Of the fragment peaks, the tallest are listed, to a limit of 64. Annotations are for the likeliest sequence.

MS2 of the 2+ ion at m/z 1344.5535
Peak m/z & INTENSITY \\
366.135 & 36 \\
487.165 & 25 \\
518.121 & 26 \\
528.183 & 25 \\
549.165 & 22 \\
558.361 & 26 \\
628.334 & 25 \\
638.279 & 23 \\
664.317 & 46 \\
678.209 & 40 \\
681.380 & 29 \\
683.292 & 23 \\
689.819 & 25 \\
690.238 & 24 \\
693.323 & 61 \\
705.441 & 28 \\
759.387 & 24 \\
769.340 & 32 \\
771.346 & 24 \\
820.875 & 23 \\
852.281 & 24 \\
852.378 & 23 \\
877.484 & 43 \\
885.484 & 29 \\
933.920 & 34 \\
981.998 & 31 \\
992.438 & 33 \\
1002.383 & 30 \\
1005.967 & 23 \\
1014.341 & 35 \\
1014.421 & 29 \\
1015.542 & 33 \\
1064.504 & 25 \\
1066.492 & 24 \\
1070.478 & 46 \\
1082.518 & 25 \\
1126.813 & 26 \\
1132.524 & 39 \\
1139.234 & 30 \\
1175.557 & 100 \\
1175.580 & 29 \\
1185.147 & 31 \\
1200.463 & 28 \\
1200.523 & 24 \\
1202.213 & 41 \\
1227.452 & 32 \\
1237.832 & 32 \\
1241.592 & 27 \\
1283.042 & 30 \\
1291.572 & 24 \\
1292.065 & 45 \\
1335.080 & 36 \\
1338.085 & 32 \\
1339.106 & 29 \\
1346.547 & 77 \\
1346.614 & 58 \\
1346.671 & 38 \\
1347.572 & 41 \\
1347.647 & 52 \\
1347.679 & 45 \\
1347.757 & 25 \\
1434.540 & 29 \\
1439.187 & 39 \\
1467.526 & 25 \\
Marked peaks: y5 at 558.36, y6 at 705.44, y8 at 877.48, y19^2+ at 1005.97, b5 at 549.17, b6 at 678.21
Likeliest peptide: GSC[+57.0215]EDEPMDSTMDDAVAGDFALINK 60%; or anything else 40%

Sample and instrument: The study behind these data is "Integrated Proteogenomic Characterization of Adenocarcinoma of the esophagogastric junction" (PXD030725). Sampled organism(s): Homo sapiens. Sample details: material: esophagogastric junction tissue. Cleavage enzyme: trypsin. The mass spectrometer used for acquisition was autoflex.